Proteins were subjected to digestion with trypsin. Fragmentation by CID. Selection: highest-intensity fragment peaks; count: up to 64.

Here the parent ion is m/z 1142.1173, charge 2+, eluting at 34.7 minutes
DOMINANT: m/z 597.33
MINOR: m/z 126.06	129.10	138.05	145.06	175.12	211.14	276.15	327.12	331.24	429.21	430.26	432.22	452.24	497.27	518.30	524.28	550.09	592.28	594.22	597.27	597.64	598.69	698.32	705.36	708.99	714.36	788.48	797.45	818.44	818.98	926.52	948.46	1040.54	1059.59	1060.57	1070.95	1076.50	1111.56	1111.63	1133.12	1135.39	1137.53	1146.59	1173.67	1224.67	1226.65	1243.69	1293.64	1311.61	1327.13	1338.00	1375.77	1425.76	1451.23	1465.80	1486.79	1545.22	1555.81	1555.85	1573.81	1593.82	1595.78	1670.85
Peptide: [Carbamyl]-TVQGYLIQILADQSLPPEVR - probable, 90%
Formula: C102H167N27O32
Mass error: -3.1 ppm
Share of listed intensity explained: 54%
Observed mass: 2282.220 Da
Stretches of unproven order: V2-G4, Q8-I9, D12-Q13, P16-V19
Ion assignments: y1 175.12; y5 597.33; y7 797.45; y9 1040.54; y10 1111.56; y11 1224.67; y13 1465.80; b1 145.06; b4 429.21; b5 592.28; b6 705.36; b7 818.44; b9 1059.59; b11 1243.69; b13 1486.79; b14 1573.81; b14-H2O 1555.81; parent-H2O 2+ 1133.12; int. LP 211.14